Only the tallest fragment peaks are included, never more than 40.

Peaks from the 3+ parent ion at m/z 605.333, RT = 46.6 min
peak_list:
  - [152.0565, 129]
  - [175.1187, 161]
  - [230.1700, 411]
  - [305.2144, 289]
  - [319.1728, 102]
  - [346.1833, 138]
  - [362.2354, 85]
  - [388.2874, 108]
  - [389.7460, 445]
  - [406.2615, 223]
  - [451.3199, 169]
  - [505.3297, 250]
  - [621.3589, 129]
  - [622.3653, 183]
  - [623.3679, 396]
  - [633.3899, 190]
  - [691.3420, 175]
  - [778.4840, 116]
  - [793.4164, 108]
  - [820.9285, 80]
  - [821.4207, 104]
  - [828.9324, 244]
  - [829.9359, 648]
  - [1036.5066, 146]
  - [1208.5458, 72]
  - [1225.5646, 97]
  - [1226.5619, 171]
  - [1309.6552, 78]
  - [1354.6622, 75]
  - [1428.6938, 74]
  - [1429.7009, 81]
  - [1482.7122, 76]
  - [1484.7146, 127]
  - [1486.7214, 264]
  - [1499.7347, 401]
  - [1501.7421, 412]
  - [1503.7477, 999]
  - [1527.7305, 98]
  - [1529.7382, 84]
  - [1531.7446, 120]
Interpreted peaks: y1 +K[TMTpro] 451.3199 | y4 +GNR 778.4840 | y4^2 389.7460 | y8 1309.6552 | b1 +[TMTpro]-T 406.2615 | b2 +V 505.3297 | b3 +Q 633.3899 | b4 +C[Carbamidomethyl] 793.4164 | b6 +QD 1036.5066 | tag ion 305.2144
Match: [TMTpro]-TVQC[Carbamidomethyl]QDGNRK[TMTpro] (near certain)
Modifications: a TMTpro tag on the N-terminus, carbamidomethylation on C4 and a TMTpro tag on K10
Formula: C62[13C]14H130N20[15N]4O24S
Source protein: A disintegrin and metalloproteinase with thrombospondin motifs 5 (ADAMTS5, Q9UNA0)
Residues: 899-908
Species: Homo sapiens

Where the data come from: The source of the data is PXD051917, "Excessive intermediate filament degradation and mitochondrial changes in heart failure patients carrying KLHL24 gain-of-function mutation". Taxonomy: Homo sapiens. The proteins underwent trypsin digestion. Instrument = Orbitrap Exploris 480; fragmentation = HCD.